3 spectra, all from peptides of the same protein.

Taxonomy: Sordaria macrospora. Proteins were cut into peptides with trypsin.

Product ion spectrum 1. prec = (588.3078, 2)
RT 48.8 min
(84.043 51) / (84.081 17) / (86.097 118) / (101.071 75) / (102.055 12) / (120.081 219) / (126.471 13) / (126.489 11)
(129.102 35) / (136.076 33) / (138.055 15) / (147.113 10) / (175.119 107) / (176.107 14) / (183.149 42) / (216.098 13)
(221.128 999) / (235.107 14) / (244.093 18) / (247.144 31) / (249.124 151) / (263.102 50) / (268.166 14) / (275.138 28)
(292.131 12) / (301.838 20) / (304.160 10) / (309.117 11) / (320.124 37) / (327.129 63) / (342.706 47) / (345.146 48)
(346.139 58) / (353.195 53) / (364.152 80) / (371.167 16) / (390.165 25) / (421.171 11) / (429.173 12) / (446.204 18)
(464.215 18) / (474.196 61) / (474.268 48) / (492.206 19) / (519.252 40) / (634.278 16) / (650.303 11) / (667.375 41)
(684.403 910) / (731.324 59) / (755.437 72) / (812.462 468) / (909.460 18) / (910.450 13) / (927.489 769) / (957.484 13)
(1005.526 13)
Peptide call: TFDGAPLGLER - 0.99
Peak labels: E-H2O immonium (84.04) | L/I immonium (86.10) | E immonium (102.06) | F immonium (120.08) | y(1) (175.12) | a(2) (221.13) | int(FD-CO) (235.11) | int(DGA) (244.09) | b(2) (249.12) | int(FD) (263.10) | int(PLG) (268.17) | y(2) (304.16) | int(FDG) (320.12) | y(6)²⁺ (342.71) | b(3)-H2O (346.14) | b(3) (364.15) | b(4) (421.17) | a(5) (464.22) | b(5)-H2O (474.20) | y(4) (474.27) | b(5) (492.21) | y(6)-NH3 (667.38) | y(6) (684.40) | y(7) (755.44) | y(8) (812.46) | y(9)-NH3 (910.45) | y(9) (927.49)

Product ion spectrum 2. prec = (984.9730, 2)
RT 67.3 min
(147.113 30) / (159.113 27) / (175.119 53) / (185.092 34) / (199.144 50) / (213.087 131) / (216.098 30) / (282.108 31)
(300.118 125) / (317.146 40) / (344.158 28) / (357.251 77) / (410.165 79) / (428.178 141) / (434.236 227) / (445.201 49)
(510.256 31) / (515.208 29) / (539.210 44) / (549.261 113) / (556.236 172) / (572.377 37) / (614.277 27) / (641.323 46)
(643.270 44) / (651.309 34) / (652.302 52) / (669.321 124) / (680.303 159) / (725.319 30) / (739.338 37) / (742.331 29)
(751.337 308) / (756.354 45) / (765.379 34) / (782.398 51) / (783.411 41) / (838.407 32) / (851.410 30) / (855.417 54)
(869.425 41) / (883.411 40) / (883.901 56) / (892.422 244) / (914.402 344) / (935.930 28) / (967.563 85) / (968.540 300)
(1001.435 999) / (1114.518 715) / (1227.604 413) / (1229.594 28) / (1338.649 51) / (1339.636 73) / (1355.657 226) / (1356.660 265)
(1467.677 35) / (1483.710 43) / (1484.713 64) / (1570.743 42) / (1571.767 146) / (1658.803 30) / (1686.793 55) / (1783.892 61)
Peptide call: VSPDSQQLLSYAMDSTAR - 0.99
Peak labels: a(2) (159.11) | y(1) (175.12) | int(SP) (185.09) | int(PD) (213.09) | int(SQ) (216.10) | int(SPD-H2O) (282.11) | int(SPD) (300.12) | int(SQQ) (344.16) | int(PDSQ) (428.18) | y(4) (434.24) | y(5) (549.26) | int(PDSQQ) (556.24) | b(6) (614.28) | y(12)-H2O²⁺ (669.32) | y(6) (680.30) | b(7)-NH3 (725.32) | b(7) (742.33) | y(7) (751.34) | b(8) (855.42) | y(16)-NH3²⁺ (883.41) | y(8) (914.40) | y(9) (1001.44) | y(10) (1114.52) | y(11) (1227.60) | y(12)-NH3 (1338.65) | y(12) (1355.66) | y(12) iso1 (1356.66) | y(13) (1483.71) | y(13) iso1 (1484.71) | y(14) (1570.74)

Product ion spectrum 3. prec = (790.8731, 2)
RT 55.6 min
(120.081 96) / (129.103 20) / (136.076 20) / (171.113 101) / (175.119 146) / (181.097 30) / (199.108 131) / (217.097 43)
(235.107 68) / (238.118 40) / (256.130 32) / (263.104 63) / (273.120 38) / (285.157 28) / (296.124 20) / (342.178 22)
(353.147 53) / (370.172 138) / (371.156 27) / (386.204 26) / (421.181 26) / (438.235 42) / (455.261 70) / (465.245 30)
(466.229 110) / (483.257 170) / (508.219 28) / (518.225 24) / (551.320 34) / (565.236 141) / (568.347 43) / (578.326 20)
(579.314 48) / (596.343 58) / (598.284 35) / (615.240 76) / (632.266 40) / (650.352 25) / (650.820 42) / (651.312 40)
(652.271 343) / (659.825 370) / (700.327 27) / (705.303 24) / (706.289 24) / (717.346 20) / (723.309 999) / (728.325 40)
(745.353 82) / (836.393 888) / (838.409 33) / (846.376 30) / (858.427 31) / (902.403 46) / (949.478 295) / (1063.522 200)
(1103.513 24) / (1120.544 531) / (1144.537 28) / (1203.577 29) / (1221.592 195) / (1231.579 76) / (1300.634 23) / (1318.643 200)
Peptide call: FDPTGNLIASGSMDR - 0.99
Peak labels: F immonium (120.08) | int(PT-CO) (171.11) | y(1) (175.12) | int(PT-H2O) (181.10) | int(PT) (199.11) | a(2) (235.11) | int(PTG-H2O) (238.12) | int(PTG) (256.13) | b(2) (263.10) | y(2)-NH3 (273.12) | int(GNL) (285.16) | int(PTGN) (370.17) | int(DPTG) (371.16) | int(TGNL) (386.20) | int(PTGNL) (483.26) | y(4) (508.22) | b(5) (518.23) | y(5) (565.24) | int(PTGNLI) (596.34) | b(6)-NH3 (615.24) | b(6) (632.27) | y(13)-H2O²⁺ (650.82) | y(13)-NH3²⁺ (651.31) | y(6) (652.27) | y(13)²⁺ (659.83) | y(7)-H2O (705.30) | y(7)-NH3 (706.29) | y(14)²⁺ (717.35) | y(7) (723.31) | b(7)-NH3 (728.33) | b(7) (745.35) | y(8) (836.39) | y(9) (949.48) | y(10) (1063.52) | y(11)-NH3 (1103.51) | y(11) (1120.54) | y(12)-H2O (1203.58) | y(12) (1221.59) | y(13)-H2O (1300.63) | y(13) (1318.64)

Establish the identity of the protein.
Uncharacterized protein (SMACR_07649, A0A8S8ZT73).

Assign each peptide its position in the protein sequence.
FDPTGNLIASGSMDR (71-85), VSPDSQQLLSYAMDSTAR (240-257), TFDGAPLGLER (273-283).

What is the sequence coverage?
44 of 355 residues; coverage 12%.